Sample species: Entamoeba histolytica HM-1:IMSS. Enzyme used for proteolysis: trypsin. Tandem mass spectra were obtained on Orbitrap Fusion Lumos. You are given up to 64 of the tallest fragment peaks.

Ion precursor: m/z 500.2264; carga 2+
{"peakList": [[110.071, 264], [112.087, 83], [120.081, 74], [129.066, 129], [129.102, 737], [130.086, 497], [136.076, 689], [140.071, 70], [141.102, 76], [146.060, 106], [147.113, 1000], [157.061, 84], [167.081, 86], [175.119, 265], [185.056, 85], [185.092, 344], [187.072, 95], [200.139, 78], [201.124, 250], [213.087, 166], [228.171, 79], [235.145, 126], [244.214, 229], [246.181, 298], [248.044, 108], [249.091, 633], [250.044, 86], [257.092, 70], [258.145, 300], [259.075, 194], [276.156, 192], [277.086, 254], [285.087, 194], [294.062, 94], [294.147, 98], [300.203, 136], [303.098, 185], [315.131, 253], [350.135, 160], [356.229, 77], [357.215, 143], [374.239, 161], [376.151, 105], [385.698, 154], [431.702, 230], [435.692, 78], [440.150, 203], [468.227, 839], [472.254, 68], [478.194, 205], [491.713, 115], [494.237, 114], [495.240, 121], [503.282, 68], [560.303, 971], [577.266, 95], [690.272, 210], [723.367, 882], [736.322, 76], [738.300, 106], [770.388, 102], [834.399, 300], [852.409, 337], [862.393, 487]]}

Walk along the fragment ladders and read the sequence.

Given a precursor m/z of 500.2264 and a charge of 2+, the neutral mass equals 998.438 Da.

y series, read from the C-terminus, beginning at water plus a proton (19.018):
y1 147.113: +128.095 = K
y2 246.181: +99.068 = V
y3 374.239: +128.058 = Q
y4 503.282: +129.043 = E
y5 560.303: +57.021 = G
y6 723.367: +163.064 = Y
y7 852.409: +129.042 = E
Last y ion to whole peptide (MH+): 147.04 = M(+15.99)

With a proton (1.007) as the starting point, the b ladder from the N-terminus reads:
b2 277.086: +276.079 = possibly E + M(+15.99) (order not shown)
b3 440.150: +163.064 = Y

So the match is M[Oxidation]EYGEQVK, and its mass works out to 998.438 Da.

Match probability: 99%
Fragment annotation: y1 (147.113) | y5 (560.303) | y6 (723.367) | parent-CH4SO^2+ (468.227) | y1-H2O (129.102) | imm Y (136.076) | a2 (249.091) | y1-NH3 (130.086) | y7 (852.409) | y7-H2O (834.399) | y2 (246.181) | b2 (277.086) | int GEQ (315.131) | b6-CH4SO (690.272) | int YGEQ (478.194) | b3 (440.150) | b2-H2O (259.075) | b2-CH4SO (213.087) | y3 (374.239) | int EYG (350.135) | y3-NH3 (357.215) | parent-NH3^2+ (491.713) | b3-CH4SO (376.151) | int GE (187.072) | y2-H2O (228.171) | y3-H2O (356.229) | y4 (503.282)